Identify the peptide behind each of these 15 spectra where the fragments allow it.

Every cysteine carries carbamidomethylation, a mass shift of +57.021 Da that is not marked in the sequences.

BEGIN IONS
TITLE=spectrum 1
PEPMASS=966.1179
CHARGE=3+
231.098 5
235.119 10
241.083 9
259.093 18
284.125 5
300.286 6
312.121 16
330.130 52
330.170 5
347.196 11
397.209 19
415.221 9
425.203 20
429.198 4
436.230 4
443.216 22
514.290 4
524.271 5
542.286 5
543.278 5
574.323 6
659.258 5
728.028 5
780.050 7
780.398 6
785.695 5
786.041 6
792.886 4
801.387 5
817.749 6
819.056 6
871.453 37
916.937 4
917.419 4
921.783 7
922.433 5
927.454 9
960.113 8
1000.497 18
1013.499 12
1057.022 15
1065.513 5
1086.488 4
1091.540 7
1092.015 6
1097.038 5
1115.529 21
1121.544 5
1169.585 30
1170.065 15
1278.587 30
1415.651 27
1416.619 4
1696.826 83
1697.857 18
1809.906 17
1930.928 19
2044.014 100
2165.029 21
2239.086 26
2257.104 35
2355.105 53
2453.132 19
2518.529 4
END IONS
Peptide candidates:
#1 EEALVGSS(+79.97)PHLPALHYDEPAENLAEK | secure, 98%
Chemical formula: C124H191N32O46P; Cleavages seen: 14 of 25; Taxon: Homo sapiens; Precursor neutral mass: 2895.332 Da; Stretches of unproven order: G6-S8, P9-H10, P12-L14, P19-E21, N22-L23, A24-K26
Peak annotations: y3 = 347.20 | y5 = 574.32 | y8 = 871.45 | y8 2+ = 436.23 | y9 = 1000.50 | y10 = 1115.53 | y11 = 1278.59 | y12 = 1415.65 | y15 = 1696.83 | y16 = 1809.91 | y18 = 2044.01 | y21 = 2355.11 | b2 = 259.09 | b3 = 330.13 | b4 = 443.22 | b5 = 542.29 | y3-NH3 = 330.17 | y18-H2O 2+ = 1013.50 | y19-H3PO4 2+ = 1057.02 | y21-H3PO4 = 2257.10 | b2-H2O = 241.08 | b3-H2O = 312.12 | b4-H2O = 425.20 | b5-H2O = 524.27 | b22-H3PO4 2+ = 1170.07 | a2 = 231.10 | a4 = 415.22 | a5 = 514.29 | precursor-H2O 3+ = 960.11 | int PH = 235.12

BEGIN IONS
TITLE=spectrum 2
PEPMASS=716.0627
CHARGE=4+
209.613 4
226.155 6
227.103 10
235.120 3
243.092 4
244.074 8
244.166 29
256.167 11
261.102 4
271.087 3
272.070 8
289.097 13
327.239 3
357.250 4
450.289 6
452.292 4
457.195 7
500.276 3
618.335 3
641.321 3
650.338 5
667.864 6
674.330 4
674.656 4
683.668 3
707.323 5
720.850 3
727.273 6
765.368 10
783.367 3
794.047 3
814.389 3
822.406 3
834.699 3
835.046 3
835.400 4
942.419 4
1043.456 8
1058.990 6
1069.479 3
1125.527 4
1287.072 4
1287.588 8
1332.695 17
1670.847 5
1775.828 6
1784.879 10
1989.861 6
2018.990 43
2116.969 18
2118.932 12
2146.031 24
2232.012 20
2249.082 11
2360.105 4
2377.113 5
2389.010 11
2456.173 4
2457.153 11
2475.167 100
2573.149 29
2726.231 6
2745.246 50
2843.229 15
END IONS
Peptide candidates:
#1 QCPETEPHDTKEENS(+79.97)RDLEELPK | probable, 85%
#2 QCPETEPHDT(+79.97)KEENSRDLEELPK | outside chance, 5%
Chemical formula: C114H182N33O49PS; Cleavages seen: 5 of 22; Taxon: Homo sapiens; Precursor neutral mass: 2860.222 Da; Stretches of unproven order: Q1-C2, P3-E6, P7-S15, R16-E20, P22-K23
Peak annotations for the leading candidate: y2 = 244.17 | y3 = 357.25 | y8 2+ = 500.28 | y17 = 2116.97 | y17 2+ = 1058.99 | y21 = 2573.15 | y21 2+ = 1287.07 | b2 = 289.10 | y2-H2O = 226.16 | y12-H3PO4 2+ = 720.85 | y15-H3PO4 = 1784.88 | y17-H3PO4 = 2018.99 | y19-H3PO4 = 2249.08 | y21-H3PO4 = 2475.17 | b2-H2O = 271.09 | b2-NH3 = 272.07 | b6-H2O = 727.27 | a2 = 261.10 | int PE = 227.10 | int PH = 235.12 | int PETE = 457.20

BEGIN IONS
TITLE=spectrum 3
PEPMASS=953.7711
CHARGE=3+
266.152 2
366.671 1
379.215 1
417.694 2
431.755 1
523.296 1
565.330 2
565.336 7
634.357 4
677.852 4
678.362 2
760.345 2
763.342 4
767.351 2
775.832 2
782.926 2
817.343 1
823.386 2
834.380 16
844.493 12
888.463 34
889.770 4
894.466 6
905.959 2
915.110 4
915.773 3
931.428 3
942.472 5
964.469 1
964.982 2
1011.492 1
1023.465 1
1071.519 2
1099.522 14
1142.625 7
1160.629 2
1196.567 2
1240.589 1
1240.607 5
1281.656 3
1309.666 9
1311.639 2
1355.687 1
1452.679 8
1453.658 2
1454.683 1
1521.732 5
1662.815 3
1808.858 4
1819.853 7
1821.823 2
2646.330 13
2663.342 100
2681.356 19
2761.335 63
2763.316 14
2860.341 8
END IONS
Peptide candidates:
#1 RDFTNEAPPAPLPDASAS(+79.97)PLS(+79.97)PHRR | probable, 85%
#2 anything else | outside chance, 15%
Chemical formula: C117H185N37O43P2; Cleavages seen: 10 of 24; Taxon: Homo sapiens; Precursor neutral mass: 2858.291 Da; Stretches of unproven order: R1-E6, P9-A10, P13-D14, A15-S18, P19-L20, P22-R25
Peak annotations: y4 = 565.33 | y5 2+ = 366.67 | y7 = 942.47 | y13 2+ = 775.83 | b6 = 763.34 | b7 = 834.38 | b7 2+ = 417.69 | b8 = 931.43 | b10 = 1099.52 | b11 = 1196.57 | b12 = 1309.67 | b14 = 1521.73 | y5-H3PO4 = 634.36 | y7-H3PO4 = 844.49 | y8-H3PO4 = 1011.49 | y11-H3PO4 = 1240.59 | y13-H3PO4 = 1452.68 | y15-H3PO4 = 1662.82 | y18-H3PO4 2+ = 964.47 | b7-NH3 = 817.34 | b18-H3PO4 = 1819.85 | int APP = 266.15

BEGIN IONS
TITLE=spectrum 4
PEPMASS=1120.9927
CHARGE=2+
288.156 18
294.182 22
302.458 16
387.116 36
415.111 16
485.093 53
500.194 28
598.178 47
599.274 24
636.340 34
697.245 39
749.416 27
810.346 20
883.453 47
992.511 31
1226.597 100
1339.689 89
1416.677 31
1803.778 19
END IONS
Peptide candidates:
#1 VDT(+79.97)DGNGYISFNELNDLFK | favoured, 70%
#2 VDTDGNGY(+79.97)ISFNELNDLFK | outside chance, 15%
Taxon: Homo sapiens; Precursor neutral mass: 2239.971 Da
Peak annotations for the leading candidate: y2 = 294.18 | y5 = 636.34 | y6 = 749.42 | y8 = 992.51 | y10 = 1226.60 | y11 = 1339.69

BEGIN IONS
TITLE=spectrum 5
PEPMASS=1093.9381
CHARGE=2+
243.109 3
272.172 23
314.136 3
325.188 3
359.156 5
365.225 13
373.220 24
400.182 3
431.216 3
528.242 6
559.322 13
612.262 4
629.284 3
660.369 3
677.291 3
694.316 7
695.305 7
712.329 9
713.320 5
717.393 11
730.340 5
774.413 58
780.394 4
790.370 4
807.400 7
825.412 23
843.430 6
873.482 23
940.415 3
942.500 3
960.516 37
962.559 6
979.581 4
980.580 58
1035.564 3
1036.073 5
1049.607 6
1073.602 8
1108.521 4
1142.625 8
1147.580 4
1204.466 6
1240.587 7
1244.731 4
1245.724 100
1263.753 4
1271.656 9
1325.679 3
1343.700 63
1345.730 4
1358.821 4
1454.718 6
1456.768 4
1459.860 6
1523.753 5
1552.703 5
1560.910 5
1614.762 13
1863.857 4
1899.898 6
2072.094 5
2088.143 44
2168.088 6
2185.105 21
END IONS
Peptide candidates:
#1 TSSTCS(+79.97)NES(+79.97)LSVGGTSVTPR | outside chance, 35%
#2 T(+79.97)SSTCSNES(+79.97)LSVGGTSVTPR | outside chance, 20%
#3 TS(+79.97)STCSNES(+79.97)LSVGGTSVTPR | outside chance, 15%
#4 TSS(+79.97)TCSNES(+79.97)LSVGGTSVTPR | outside chance, 15%
#5 anything else | outside chance, 15%
Taxon: Homo sapiens; Precursor neutral mass: 2185.862 Da
Peak annotations for the leading candidate: y2 = 272.17 | y3 = 373.22 | y5 = 559.32 | y6 = 660.37 | y7 = 717.39 | y8 = 774.41 | y9 = 873.48 | y10 = 960.52 | y11 = 1073.60 | y12 = 1240.59 | y10-H2O = 942.50 | y12-H3PO4 = 1142.63 | y13-H3PO4 = 1271.66 | y15-H3PO4 = 1552.70 | b4-H2O = 359.16

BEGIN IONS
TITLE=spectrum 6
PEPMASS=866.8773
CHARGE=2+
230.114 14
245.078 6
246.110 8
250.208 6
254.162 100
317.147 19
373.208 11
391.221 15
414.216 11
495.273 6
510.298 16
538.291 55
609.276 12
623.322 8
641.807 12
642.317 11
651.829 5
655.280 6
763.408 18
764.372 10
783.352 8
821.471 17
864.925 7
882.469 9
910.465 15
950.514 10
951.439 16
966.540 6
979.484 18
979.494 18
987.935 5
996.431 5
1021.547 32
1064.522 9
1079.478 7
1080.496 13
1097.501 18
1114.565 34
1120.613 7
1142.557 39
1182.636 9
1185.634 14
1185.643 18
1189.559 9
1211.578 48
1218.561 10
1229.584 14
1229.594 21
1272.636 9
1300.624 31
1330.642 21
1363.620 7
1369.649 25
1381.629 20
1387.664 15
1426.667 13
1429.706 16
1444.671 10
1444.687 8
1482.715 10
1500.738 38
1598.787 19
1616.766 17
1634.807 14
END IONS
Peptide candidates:
#1 RPHFPQFS(+79.97)YSASGTA | favoured, 80%
#2 RPHFPQFSYS(+79.97)ASGTA | outside chance, 10%
Taxon: Homo sapiens; Precursor neutral mass: 1731.740 Da
Peak annotations for the leading candidate: b2 = 254.16 | b3 = 391.22 | b4 = 538.29 | b6 = 763.41 | b7 = 910.47 | y3-H2O = 230.11 | y4-H2O = 317.15 | y11-H3PO4 = 1097.50 | y13-H3PO4 = 1381.63 | b3-H2O = 373.21 | b8-H3PO4 = 979.49 | b9-H3PO4 = 1142.56 | b10-H3PO4 = 1229.58 | b10-H2O 2+ = 655.28 | b11-H3PO4 = 1300.62 | b12-H3PO4 = 1387.66 | b13-H3PO4 = 1444.67 | a4 = 510.30 | int SAS = 246.11

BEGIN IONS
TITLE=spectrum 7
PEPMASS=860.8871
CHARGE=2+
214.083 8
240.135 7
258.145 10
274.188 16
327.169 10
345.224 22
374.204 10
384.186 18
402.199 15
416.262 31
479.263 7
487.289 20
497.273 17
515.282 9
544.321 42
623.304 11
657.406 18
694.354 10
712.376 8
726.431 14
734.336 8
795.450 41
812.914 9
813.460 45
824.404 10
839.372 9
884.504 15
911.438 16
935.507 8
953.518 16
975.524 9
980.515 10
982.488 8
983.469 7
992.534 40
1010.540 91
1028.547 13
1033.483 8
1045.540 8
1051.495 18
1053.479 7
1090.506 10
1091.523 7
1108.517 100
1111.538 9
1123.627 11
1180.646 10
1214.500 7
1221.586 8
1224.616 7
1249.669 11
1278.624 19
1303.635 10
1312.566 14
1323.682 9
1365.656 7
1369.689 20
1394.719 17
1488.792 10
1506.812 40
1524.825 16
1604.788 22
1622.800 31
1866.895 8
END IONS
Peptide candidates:
#1 LGSSGLGS(+79.97)ASS(+79.97)IQAAVR | secure, 99%
Chemical formula: C64H115N21O30P2; Cleavages seen: 10 of 16; Taxon: Homo sapiens; Precursor neutral mass: 1719.760 Da; Stretches of unproven order: L1-S3, S4-G5, G7-A9, V16-R17
Peak annotations: y2 = 274.19 | y3 = 345.22 | y4 = 416.26 | y5 = 544.32 | y6 = 657.41 | y7 = 824.40 | y8 = 911.44 | b3 = 258.15 | b5 = 402.20 | b6 = 515.28 | y7-H3PO4 = 726.43 | y8-H3PO4 = 813.46 | y9-H3PO4 = 884.50 | y10-H3PO4 = 1051.50 | y11-H3PO4 = 1108.52 | y13-H3PO4 = 1278.62 | y14-H3PO4 = 1365.66 | b3-H2O = 240.14 | b4-H2O = 327.17 | b5-H2O = 384.19 | b6-H2O = 497.27 | a5 = 374.20 | a6 = 487.29

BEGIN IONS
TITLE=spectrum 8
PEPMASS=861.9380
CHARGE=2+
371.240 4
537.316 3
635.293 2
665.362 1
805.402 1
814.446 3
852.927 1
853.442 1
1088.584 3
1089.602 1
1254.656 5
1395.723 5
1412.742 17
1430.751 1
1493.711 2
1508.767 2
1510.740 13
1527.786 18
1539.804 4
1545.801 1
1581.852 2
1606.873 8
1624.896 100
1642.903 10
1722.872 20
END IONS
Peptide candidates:
#1 LVPTGPTHREPS(+79.97)PVR | probable, 90%
Chemical formula: C72H120N23O24P; Cleavages seen: 4 of 14; Taxon: Homo sapiens; Precursor neutral mass: 1721.861 Da; Stretches of unproven order: P3-E10, P11-S12, P13-R15
Peak annotations: y3 = 371.24 | y5 = 635.29 | y13 = 1510.74 | y14 2+ = 805.40 | b10 = 1088.58 | y5-H3PO4 = 537.32 | y13-H3PO4 = 1412.74 | y13-NH3 = 1493.71 | b12-H3PO4 = 1254.66 | precursor-H2O 2+ = 852.93 | precursor = 1722.87

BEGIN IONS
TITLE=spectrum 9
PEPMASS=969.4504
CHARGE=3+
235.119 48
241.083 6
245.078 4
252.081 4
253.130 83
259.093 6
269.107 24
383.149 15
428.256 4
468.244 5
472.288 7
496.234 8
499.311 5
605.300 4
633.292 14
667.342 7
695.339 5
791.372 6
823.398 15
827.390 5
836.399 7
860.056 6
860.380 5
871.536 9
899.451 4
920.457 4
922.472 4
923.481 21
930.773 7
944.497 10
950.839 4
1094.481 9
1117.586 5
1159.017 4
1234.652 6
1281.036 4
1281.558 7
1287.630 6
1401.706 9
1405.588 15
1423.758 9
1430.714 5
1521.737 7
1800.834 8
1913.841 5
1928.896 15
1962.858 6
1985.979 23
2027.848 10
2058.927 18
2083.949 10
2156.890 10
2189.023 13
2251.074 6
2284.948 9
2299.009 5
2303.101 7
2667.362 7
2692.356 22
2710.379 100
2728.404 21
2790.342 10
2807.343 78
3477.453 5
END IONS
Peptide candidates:
#1 LEDSLHQPLQGS(+79.97)PTRPAS(+79.97)AFDRPAR | uncertain, 50%
#2 LEDSLHQPLQGS(+79.97)PT(+79.97)RPASAFDRPAR | uncertain, 40%
Taxon: Homo sapiens; Precursor neutral mass: 2905.329 Da
Peak annotations for the leading candidate: y4 = 499.31 | y13 = 1521.74 | y18 = 2083.95 | b6 = 695.34 | b7 = 823.40 | b8 = 920.46 | y13-H3PO4 = 1423.76 | y18-H3PO4 = 1985.98 | b12-H3PO4 = 1287.63 | a6 = 667.34

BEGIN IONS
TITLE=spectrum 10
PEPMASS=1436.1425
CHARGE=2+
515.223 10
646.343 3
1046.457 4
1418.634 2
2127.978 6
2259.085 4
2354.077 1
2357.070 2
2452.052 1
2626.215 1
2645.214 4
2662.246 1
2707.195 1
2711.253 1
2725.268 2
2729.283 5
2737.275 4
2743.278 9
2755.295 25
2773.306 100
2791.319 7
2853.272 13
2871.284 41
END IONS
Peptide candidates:
#1 RGEGDAPFSEPGTTSTQRPSS(+79.97)PETATK | outside chance, 35%
#2 RGEGDAPFSEPGTTS(+79.97)TQRPSSPETATK | outside chance, 5%
#3 RGEGDAPFSEPGTTSTQRPS(+79.97)SPETATK | outside chance, 5%
#4 anything else | uncertain, 55%
Precursor neutral mass: 2870.270 Da
Peak annotations for the leading candidate: y6 = 646.34 | y22 = 2357.07 | b5 = 515.22 | b10 = 1046.46 | b23 = 2452.05 | y22-H3PO4 = 2259.09 | b21-H3PO4 = 2127.98 | b23-H3PO4 = 2354.08 | b26-H2O = 2707.20 | precursor = 2871.28

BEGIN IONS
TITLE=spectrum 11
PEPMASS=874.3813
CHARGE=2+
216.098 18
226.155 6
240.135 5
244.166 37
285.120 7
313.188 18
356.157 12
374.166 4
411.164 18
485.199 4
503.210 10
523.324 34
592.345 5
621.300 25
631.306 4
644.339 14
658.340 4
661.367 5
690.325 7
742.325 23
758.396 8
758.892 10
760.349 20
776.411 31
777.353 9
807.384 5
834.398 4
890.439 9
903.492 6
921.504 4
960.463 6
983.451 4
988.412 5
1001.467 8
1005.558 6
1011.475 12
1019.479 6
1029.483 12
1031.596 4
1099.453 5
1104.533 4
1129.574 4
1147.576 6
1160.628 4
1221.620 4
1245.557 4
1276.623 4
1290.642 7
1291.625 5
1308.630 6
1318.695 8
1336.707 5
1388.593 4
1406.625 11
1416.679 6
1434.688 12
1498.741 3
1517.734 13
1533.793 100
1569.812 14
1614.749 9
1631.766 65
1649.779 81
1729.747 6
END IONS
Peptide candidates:
#1 NTSAEKELSS(+79.97)PIS(+79.97)PK | secure, 99%
Chemical formula: C67H116N18O32P2; Cleavages seen: 9 of 14; Taxon: Homo sapiens; Precursor neutral mass: 1746.748 Da; Stretches of unproven order: N1-T2, S3-A4, L8-S9, P11-I12, P14-K15
Peak annotations: y2 = 244.17 | y3 = 411.16 | y5 = 621.30 | y8 = 988.41 | y10 = 1245.56 | b2 = 216.10 | b4 = 374.17 | b5 = 503.21 | b6 = 631.31 | b7 = 760.35 | b9 = 960.46 | y2-H2O = 226.16 | y3-H3PO4 = 313.19 | y5-H3PO4 = 523.32 | y6-H3PO4 = 690.33 | y7-H3PO4 = 777.35 | y8-H3PO4 = 890.44 | y9-H3PO4 = 1019.48 | y9-H2O = 1099.45 | y10-H3PO4 = 1147.58 | y11-H3PO4 = 1276.62 | y13-H3PO4 = 1434.69 | b3-H2O = 285.12 | b4-H2O = 356.16 | b5-H2O = 485.20 | b10-H3PO4 = 1029.48 | b13-H3PO4 = 1406.63

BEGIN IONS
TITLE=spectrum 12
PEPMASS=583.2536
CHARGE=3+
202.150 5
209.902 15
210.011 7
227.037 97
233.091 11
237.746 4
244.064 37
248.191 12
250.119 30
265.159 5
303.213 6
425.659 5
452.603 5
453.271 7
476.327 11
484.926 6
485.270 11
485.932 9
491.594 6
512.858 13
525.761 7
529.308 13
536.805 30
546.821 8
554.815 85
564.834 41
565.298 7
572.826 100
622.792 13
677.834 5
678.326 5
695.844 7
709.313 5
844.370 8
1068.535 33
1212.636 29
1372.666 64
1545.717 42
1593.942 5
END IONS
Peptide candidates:
#1 NY(+79.97)CSLRDETPERK | uncertain, 45%
#2 NYCSLRDET(+79.97)PERK | outside chance, 25%
#3 NYCS(+79.97)LRDETPERK | outside chance, 20%
Taxon: Homo sapiens; Precursor neutral mass: 1746.739 Da
Peak annotations for the leading candidate: y2 = 303.21 | y4 = 529.31 | y4 2+ = 265.16 | y11 2+ = 695.84 | y10-H2O = 1212.64 | y11-H2O = 1372.67

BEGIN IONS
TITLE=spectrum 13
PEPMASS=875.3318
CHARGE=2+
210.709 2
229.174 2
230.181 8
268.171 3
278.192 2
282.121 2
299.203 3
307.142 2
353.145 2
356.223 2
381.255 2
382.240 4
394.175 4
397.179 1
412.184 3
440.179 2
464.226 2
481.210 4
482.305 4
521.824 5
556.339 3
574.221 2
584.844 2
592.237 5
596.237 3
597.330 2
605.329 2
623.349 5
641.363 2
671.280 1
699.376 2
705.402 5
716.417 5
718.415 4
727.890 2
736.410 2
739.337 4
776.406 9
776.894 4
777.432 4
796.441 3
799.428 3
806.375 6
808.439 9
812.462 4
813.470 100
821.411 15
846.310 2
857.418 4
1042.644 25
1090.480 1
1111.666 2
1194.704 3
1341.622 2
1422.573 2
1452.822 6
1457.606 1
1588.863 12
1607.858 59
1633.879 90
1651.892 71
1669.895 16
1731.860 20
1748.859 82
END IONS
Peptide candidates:
#1 GHSS(+79.97)LTNS(+79.97)PLDSSCK | favoured, 70%
#2 GHSS(+79.97)LT(+79.97)NSPLDSSCK | outside chance, 10%
#3 GHS(+79.97)SLTNS(+79.97)PLDSSCK | outside chance, 5%
#4 anything else | outside chance, 15%
Taxon: Homo sapiens; Precursor neutral mass: 1748.649 Da
Peak annotations for the leading candidate: y2 = 307.14 | y3 = 394.18 | y4 = 481.21 | y5 = 596.24 | y7 = 806.38 | b3 = 282.12 | y10-H3PO4 = 1090.48 | y13-H3PO4 = 1457.61 | b5-H3PO4 = 464.23 | b8-H3PO4 = 846.31

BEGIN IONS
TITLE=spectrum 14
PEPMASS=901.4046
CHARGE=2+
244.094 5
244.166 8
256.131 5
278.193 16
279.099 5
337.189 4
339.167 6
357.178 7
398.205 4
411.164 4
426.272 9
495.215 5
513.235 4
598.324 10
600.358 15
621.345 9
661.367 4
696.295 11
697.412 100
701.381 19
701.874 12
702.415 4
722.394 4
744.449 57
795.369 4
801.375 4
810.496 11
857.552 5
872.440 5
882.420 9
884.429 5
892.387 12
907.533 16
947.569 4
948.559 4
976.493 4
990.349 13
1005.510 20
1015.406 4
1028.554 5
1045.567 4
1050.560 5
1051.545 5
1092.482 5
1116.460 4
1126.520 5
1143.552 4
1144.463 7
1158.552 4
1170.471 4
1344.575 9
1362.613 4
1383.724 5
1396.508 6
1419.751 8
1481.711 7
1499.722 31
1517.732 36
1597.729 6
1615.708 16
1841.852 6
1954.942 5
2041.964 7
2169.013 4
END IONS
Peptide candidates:
#1 SVPGTT(+79.97)SSPLVGDIS(+79.97)PK | uncertain, 40%
#2 SVPGT(+79.97)TSSPLVGDIS(+79.97)PK | outside chance, 30%
#3 SVPGTTSS(+79.97)PLVGDIS(+79.97)PK | outside chance, 10%
#4 SVPGTTS(+79.97)SPLVGDIS(+79.97)PK | outside chance, 5%
Taxon: Homo sapiens; Precursor neutral mass: 1800.795 Da
Peak annotations for the leading candidate: y2 = 244.17 | y3 = 411.16 | y6 = 696.30 | y7 = 795.37 | y9 = 1005.51 | y15 = 1615.71 | y4-H3PO4 = 426.27 | y6-H3PO4 = 598.32 | y9-H3PO4 = 907.53 | y15-H3PO4 = 1517.73 | int PGT = 256.13

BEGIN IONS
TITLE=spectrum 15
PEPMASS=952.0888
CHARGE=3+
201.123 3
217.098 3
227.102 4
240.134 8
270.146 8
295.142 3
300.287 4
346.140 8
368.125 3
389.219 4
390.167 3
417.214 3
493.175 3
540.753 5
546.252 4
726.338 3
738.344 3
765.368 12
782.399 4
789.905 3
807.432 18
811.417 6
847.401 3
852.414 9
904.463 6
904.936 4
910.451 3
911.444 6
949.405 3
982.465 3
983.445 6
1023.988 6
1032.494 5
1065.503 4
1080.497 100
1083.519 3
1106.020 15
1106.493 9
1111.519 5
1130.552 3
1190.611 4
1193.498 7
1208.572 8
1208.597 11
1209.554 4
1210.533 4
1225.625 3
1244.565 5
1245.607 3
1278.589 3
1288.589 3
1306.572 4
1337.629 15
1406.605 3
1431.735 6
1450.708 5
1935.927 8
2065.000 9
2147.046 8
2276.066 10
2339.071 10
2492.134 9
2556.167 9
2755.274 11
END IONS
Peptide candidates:
#1 SLS(+79.97)FEM(+15.99)QQDELIEKPMSPMQYAR | secure, 98%
Chemical formula: C119H189N30O43PS3; Cleavages seen: 13 of 22; Taxon: Homo sapiens; Precursor neutral mass: 2853.245 Da; Stretches of unproven order: S1-L2, F4-E5, Q8-E10, P18-R23
Peak annotations: y6 = 765.37 | y7 = 852.41 | y8 = 983.45 | y9 = 1080.50 | y9 2+ = 540.75 | y10 = 1208.60 | y11 = 1337.63 | y12 = 1450.71 | y13 2+ = 782.40 | y16 = 1935.93 | y17 2+ = 1032.49 | y18 2+ = 1106.02 | b2 = 201.12 | b3 = 368.13 | y17-NH3 2+ = 1023.99 | y19-CH4SO = 2276.07 | y21-H3PO4 = 2556.17 | y21-H3PO4 2+ = 1278.59 | b3-H3PO4 = 270.15 | b4-H3PO4 = 417.21 | b5-H3PO4 = 546.25 | b8-H3PO4 = 949.41 | b10-H3PO4 = 1193.50 | b11-H3PO4 = 1306.57

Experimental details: Species sampled: Homo sapiens. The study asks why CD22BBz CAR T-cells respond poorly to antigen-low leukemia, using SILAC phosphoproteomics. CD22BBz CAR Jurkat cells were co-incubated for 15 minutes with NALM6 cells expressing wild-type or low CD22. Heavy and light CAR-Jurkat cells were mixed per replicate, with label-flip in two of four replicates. SDS/TCEP lysis, SP3 digestion with Lys-C/trypsin, TiO2 then Fe-NTA phosphopeptide enrichment, high-pH C18 fractionation into 12 concatenated fractions; SILAC (light/medium/heavy) analysed on Q Exactive HF-X. Enzymatic digestion was performed using trypsin. The peptides were measured on Q Exactive HF-X. Fragments with a clear isotope pattern were recalculated as singly charged ions.